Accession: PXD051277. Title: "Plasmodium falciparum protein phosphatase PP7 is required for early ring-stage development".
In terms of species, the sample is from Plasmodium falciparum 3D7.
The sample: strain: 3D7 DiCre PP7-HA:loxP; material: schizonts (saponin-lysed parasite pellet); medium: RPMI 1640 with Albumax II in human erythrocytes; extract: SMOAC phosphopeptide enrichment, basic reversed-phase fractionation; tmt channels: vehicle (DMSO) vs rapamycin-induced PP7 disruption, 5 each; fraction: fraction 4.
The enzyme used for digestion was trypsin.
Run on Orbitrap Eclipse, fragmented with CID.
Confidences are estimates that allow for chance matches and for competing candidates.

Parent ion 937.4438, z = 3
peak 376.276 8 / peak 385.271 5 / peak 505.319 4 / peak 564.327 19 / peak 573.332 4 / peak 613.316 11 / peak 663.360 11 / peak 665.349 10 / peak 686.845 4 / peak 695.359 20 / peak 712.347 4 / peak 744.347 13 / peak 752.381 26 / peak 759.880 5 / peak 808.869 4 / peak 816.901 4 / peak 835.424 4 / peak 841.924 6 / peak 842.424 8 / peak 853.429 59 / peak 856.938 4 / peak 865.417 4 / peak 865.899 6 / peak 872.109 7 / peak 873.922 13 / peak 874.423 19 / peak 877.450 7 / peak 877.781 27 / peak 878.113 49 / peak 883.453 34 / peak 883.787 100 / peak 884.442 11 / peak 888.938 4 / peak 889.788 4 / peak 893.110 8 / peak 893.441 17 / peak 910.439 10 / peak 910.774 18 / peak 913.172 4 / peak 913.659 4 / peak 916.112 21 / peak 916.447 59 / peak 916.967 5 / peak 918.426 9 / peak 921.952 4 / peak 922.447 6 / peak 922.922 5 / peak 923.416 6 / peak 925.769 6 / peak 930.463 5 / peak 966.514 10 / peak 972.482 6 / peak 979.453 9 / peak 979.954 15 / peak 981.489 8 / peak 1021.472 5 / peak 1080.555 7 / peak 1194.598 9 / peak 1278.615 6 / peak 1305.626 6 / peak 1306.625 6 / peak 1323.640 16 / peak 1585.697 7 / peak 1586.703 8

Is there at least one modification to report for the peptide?
Yes, record a TMT 6/10/11-plex tag on the N-terminus, a TMT 6/10/11-plex tag on K2, phosphorylation on S3, oxidation on M7, carbamidomethylation on C15 and a TMT 6/10/11-plex tag on K17.

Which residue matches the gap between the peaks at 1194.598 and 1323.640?
The gap is 129.042, which matches glutamate (E), residue mass 129.043.

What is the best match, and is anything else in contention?
[TMT6plex]-LK[TMT6plex]S[Phospho]ENDM[Oxidation]DENNITSC[Carbamidomethyl]EK[TMT6plex] - high

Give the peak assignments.
916.447 -> precursor-CH4SO^3+ isotope, 853.429 -> y5, 752.381 -> y4, 916.112 -> precursor-CH4SO^3+, 695.359 -> b8-H3PO4^2+, 874.423 -> b11-H3PO4^2+ isotope, 564.327 -> b6-H3PO4^2+, 1323.640 -> y9, 979.954 -> b12^2+ isotope, 744.347 -> b8^2+, 873.922 -> b11-H3PO4^2+, 613.316 -> b6^2+, 966.514 -> y6, 665.349 -> y3, 1194.598 -> y8, 979.453 -> b12^2+, 376.276 -> y1, 1586.703 -> y11 isotope, 1080.555 -> y7, 1585.697 -> y11, 1306.625 -> y9-NH3, 1305.626 -> y9-H2O, 1021.472 -> b13-NH3^2+, 930.463 -> b12-H3PO4^2+, 759.880 -> b9-H3PO4^2+, 385.271 -> b3-H3PO4^2+, 808.869 -> b9^2+, 505.319 -> y2, 816.901 -> b10-H3PO4^2+, 835.424 -> y5-H2O

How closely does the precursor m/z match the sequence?
Expected m/z 937.4446; deviation -0.9 ppm.

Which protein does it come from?
PUB domain-containing protein, putative (PF3D7_0931400, C0H579), residues 74 to 90.

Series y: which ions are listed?
y1, y2, y3, y4, y5, y6, y7, y8, y9 and y11.